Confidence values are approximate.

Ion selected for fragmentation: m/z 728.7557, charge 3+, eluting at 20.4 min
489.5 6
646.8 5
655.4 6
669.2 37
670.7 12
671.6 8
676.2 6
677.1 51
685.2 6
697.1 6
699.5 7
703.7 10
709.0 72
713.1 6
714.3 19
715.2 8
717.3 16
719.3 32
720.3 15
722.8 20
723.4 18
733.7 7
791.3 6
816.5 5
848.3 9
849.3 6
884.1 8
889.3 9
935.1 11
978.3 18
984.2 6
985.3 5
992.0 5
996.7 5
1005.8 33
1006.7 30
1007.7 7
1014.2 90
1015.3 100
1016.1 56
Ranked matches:
- (+229.16)-STWDEYK(+229.16)GNLK(+229.16)R (99%)
Modifications: a TMT 6/10/11-plex tag on the N-terminus, a TMT 6/10/11-plex tag on K7 and a TMT 6/10/11-plex tag on K11; Molecular formula: C90[13C]12H161N22[15N]3O27; Theoretical neutral mass: 2183.2307 Da; Mass error: +6.6 ppm; Matched intensity: 22%; From protein: Lipoyl synthase, mitochondrial (Lias, Q99M04); Species: Mus musculus; Precursor neutral mass: 2183.245 Da; Order taken from the database: S1-T2, W3-D4, Y6-K7, G8-K11
Ion assignments: y5 816.5; y7++ 669.2; y8++ 733.7; y10++ 884.1; b4 719.3; b5 848.3; b11++ 1005.8; p-H2O+++ 722.8; b4 isotope 720.3; b5 isotope 849.3

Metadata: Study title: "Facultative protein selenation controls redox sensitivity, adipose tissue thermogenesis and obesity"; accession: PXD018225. The sample was sourced from Mus musculus. Protease: trypsin. The mass spectrometer used was LTQ Orbitrap Velos, with CID as the fragmentation method. MS2 resolution: low (0.5 m/z tolerance).